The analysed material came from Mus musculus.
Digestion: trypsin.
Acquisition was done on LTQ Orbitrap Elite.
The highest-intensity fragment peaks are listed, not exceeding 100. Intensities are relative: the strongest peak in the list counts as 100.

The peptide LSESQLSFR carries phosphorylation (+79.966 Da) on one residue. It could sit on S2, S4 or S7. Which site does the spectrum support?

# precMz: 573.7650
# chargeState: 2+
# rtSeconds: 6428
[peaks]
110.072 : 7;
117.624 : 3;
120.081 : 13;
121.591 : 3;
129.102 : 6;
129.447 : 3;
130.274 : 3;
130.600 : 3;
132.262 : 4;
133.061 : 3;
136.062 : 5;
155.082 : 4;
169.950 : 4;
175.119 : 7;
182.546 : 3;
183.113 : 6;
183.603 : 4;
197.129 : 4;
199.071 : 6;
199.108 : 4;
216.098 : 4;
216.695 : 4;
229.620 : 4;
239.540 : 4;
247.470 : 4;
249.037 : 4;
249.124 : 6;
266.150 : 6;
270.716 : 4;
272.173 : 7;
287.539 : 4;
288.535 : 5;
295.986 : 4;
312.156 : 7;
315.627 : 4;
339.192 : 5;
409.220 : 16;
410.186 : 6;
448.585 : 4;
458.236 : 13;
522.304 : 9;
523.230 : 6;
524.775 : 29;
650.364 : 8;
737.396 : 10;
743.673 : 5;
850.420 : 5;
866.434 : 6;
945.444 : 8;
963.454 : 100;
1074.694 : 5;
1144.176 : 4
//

The site that agrees with y6 at 737.396 and y7 at 866.434 is S2 and not S4. ion(s): y3 at 409.220, y4 at 522.304 and y6 at 737.396 | fits: S2 | does not fit: S7. Result: site S2, LS[Phospho]ESQLSFR.

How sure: almost certain
Ions assigned: imm(F) at 120.081, y1 at 175.119, b2-98 at 183.113, b3-98 at 312.156, y3 at 409.220, y4 at 522.304, parent-98(2+) at 524.775, y5 at 650.364, y6 at 737.396, y7 at 866.434